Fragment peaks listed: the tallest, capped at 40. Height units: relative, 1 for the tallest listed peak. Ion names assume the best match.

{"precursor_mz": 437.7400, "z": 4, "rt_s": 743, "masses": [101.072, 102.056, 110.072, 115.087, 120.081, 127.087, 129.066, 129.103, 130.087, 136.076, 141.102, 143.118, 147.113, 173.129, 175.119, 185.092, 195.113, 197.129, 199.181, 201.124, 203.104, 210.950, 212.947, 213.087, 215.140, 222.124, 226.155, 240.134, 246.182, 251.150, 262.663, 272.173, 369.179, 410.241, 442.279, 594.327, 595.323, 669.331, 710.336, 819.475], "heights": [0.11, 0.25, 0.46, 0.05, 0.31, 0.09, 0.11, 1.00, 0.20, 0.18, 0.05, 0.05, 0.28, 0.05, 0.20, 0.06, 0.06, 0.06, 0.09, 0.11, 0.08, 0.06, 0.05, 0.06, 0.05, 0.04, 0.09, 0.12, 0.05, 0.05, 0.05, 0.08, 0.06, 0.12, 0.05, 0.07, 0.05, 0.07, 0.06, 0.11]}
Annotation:
101.072 → a(1)
102.056 → E immonium
120.081 → F immonium
129.103 → y(1)-H2O
130.087 → y(1)-NH3
147.113 → y(1)
185.092 → b(3)-NH3(2+)
240.134 → b(2)-NH3
246.182 → y(2)
369.179 → b(3)-NH3
410.241 → y(7)(2+)
594.327 → y(5)
819.475 → y(7)
Hits:
* QKELAETEPKFNSVK (prob. 90%)
Modified residues: none | Chemical formula: C77H126N20O26 | Precursor mass error: +9.0 ppm | Source protein: Structural maintenance of chromosomes protein 3 (SMC3, Q9UQE7) | Position in protein: 341-355 | Measured neutral mass: 1746.931 Da | Residues the ladder does not order: Q1-E8, P9-K10, F11-S13

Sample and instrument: The sample under study is from Homo sapiens. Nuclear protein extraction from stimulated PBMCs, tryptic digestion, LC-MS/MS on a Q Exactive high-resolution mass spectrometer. The sample: material: peripheral blood mononuclear cells; treatment: inflammatory stimulation; extract: nuclear proteins; method: Q Exactive LC-MS/MS. Proteins were cut into peptides with trypsin. Fragmentation by HCD.